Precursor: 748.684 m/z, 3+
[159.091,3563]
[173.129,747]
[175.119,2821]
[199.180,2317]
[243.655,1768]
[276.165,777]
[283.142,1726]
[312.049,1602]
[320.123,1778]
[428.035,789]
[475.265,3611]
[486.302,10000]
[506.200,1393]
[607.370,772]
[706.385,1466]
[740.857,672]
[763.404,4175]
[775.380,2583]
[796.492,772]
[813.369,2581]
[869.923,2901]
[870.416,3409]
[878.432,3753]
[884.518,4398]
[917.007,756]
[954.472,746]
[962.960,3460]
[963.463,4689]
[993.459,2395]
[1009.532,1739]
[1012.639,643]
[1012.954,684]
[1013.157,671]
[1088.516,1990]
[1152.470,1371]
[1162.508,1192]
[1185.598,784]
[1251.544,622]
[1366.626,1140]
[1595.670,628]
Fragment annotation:
y1+	175.119
y2+	276.165
y4+	486.302
y4++	243.655
y6+	706.385
y7+	763.404
y8+	878.432
y9+	993.459
y14++	813.369
y15++	869.923
y16++	962.960
b3+	320.123
b4+	506.200
b6+	775.380
b9+	1088.516
b14+	1595.670
immonium W	159.091
y16++ isotope	963.463
Top hit: DGFWIRPSEYDDGGYPITR (prob. 99%)
Formula: C102H142N26O32; Calculated monoisotopic mass: 2243.0283 Da; Protein match: Palmitoyl-protein thioesterase ABHD10, mitochondrial (CCNA_01105, A0A0H3C5J8); Protein positions: 151-169; Residues the ladder does not order: D1-F3, P7-E9, P16-I17

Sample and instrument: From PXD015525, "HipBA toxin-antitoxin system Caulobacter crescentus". The sample originates from Caulobacter vibrioides NA1000. Cells lysed by pressure disruption, TCA/acetone protein precipitation, Lys-C/trypsin digestion, SCX fractionation, Fe-IMAC phosphopeptide enrichment; nano-LC C18 reversed phase, Q Exactive data-dependent MS/MS, positive mode. Sample conditions: strain: NA1000; material: cells; genotype: wild type; time: exponential phase; medium: PYE; extract: SCX fraction, IMAC phosphopeptide enrichment. Proteins were cut into peptides with trypsin. Peptides were fragmented with HCD and the spectra were recorded on Q Exactive.